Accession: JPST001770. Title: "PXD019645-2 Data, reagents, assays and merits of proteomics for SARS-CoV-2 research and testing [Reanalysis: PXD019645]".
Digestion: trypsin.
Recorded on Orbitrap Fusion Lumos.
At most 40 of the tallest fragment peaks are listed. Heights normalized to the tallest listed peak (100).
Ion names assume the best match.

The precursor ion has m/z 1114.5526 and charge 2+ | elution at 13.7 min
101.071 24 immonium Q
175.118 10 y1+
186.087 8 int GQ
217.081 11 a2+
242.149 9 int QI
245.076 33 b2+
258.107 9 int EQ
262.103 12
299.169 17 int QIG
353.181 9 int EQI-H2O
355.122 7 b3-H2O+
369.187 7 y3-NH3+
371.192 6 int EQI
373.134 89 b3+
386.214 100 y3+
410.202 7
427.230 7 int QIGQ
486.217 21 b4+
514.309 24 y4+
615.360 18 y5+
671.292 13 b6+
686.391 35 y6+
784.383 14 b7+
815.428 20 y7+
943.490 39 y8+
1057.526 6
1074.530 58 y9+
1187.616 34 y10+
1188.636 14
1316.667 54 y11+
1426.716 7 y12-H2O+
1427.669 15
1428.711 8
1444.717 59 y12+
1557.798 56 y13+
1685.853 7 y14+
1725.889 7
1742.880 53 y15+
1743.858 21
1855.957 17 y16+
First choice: DEQIGQLQELMQEATKPNR [very high]
Mods: none; Calculated mass: 2227.0903 Da; Share of listed intensity explained: 91%; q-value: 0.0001; Order taken from the database: D1-E2, P17-N18